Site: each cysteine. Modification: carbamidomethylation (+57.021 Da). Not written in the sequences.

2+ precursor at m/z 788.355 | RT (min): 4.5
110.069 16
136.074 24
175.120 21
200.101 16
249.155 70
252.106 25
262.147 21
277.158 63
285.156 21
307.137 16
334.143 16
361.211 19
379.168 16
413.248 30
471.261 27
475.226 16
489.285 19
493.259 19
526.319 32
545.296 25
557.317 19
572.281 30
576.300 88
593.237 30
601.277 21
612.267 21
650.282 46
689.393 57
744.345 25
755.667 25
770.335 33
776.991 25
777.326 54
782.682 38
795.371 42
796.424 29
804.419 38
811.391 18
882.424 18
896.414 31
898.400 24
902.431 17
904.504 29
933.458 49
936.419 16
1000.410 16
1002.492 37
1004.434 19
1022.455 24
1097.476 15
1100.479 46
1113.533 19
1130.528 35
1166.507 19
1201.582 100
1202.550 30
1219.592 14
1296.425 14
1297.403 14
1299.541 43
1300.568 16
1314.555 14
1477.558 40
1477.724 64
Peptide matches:
* IYAQS[Phospho]EDLSQVSR	99%
PTMs: phosphorylation on S5 | Molecular formula: C63H103N18O27P | Theoretical neutral mass: 1574.6978 Da | Matched intensity: 44% | Cleavages seen: 9 of 12 | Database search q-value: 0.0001 | Observed mass: 1574.695 Da | Order not shown by the fragments: I1-Y2, A3-Q4, Q10-V11
Labelled peaks:
1201.582 y11-H3PO4
576.300 y5
249.155 a2
277.158 b2
689.393 y6
933.458 y8
1100.479 y9
650.282 y11++
1299.541 y11
804.419 y7
1002.492 y9-H3PO4
1130.528 y10-H3PO4
471.261 y4-H2O
136.074 imm Y
175.120 y1
262.147 y2
489.285 y4
902.431 b8-H3PO4
200.101 AQ internal
1000.410 b8
1314.555 b11

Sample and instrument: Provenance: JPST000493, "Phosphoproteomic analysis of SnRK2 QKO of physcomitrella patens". Sample conditions: organism: Physcomitrella patens. Proteins were cut into peptides with trypsin. Measurements were performed with TripleTOF 5600 as the instrument.